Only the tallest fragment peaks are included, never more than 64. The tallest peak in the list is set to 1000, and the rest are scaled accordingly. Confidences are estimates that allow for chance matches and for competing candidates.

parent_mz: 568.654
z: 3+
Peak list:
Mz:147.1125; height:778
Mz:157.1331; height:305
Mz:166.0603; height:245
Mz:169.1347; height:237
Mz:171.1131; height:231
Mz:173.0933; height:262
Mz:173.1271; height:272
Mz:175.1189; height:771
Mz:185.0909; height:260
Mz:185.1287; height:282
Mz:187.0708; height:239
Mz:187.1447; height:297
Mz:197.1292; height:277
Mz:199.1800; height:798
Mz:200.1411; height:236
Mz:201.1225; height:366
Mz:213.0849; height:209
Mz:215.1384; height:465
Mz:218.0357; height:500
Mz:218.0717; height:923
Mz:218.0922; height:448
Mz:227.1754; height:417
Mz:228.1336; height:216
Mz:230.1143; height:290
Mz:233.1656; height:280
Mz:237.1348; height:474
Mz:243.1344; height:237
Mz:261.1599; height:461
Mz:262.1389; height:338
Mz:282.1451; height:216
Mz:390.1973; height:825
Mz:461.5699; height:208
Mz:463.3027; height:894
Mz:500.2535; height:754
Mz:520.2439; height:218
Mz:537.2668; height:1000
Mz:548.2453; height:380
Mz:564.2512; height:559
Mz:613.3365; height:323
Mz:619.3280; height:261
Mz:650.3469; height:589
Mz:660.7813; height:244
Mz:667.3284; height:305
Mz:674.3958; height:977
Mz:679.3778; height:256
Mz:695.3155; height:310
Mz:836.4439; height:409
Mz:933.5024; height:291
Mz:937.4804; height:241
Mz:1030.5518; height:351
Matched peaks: 147.1125 -> y1; 199.1800 -> a2; 227.1754 -> b2; 262.1389 -> y2; 282.1451 -> internal-PPS; 390.1973 -> y4; 463.3027 -> b4; 520.2439 -> y5-NH3; 537.2668 -> y5; 650.3469 -> y6; 674.3958 -> b6; 836.4439 -> y8; 933.5024 -> y9; 1030.5518 -> y10
Candidates, best first:
#1 LLVHPNPPSVLFGADK - firm, 99%
PTMs: none
Theoretical neutral mass: 1702.9406 Da
Bond coverage: 10 of 15
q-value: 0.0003
Neutral mass: 1702.940 Da
Specificity: one end was not made by the enzyme
Residues the ladder does not order: V3-H4, P5-N6, S9-V10, G13-A14

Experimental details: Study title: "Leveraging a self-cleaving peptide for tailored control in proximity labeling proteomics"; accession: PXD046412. Taxonomy: Homo sapiens. Recorded for this sample: material: cells; extract: streptavidin pull-down of biotinylated proteins. Cleaved with trypsin. Data were collected on Q Exactive HF. The software merged each recognised isotope cluster into one peak at charge 1.